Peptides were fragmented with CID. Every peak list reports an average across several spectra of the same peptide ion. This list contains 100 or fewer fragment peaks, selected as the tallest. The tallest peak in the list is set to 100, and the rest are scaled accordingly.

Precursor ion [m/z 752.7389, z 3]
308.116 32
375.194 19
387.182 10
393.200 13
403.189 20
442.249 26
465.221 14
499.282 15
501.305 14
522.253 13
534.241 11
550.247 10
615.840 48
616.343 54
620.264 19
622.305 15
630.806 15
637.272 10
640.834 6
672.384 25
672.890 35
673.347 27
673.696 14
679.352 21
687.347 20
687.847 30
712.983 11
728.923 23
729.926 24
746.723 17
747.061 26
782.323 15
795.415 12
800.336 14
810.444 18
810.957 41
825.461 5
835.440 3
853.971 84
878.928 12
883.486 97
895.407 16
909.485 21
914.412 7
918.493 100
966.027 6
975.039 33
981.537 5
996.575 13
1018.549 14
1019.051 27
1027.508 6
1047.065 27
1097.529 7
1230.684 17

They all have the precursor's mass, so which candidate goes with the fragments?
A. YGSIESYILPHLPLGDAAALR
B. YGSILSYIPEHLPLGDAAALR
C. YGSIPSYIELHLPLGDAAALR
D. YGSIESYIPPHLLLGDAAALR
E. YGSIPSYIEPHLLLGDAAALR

Answer: A

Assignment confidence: 99%
What each peak is: 308.116 b(3); 387.182 int GSIE; 403.189 b(4)-H2O; 442.249 y(9)^2+; 501.305 y(5); 522.253 a(5); 550.247 b(5); 615.840 y(12)^2+; 616.343 y(6); 630.806 b(11)^2+; 637.272 b(6); 672.384 y(13)^2+; 672.890 y(13)^2+ 13C; 673.347 y(7); 687.347 b(12)^2+; 687.847 b(12)^2+ 13C; 728.923 y(14)^2+; 746.723 precursor-H2O^3+; 747.061 precursor-NH3^3+; 782.323 b(7)-H2O; 800.336 b(7); 810.444 y(15)^2+; 853.971 y(16)^2+; 883.486 y(9); 895.407 b(8)-H2O; 909.485 y(17)-H2O^2+; 918.493 y(17)^2+; 966.027 y(18)-H2O^2+; 975.039 y(18)^2+; 996.575 y(10); 1018.549 y(19)^2+; 1019.051 y(19)^2+ 13C; 1047.065 y(20)^2+; 1230.684 y(12)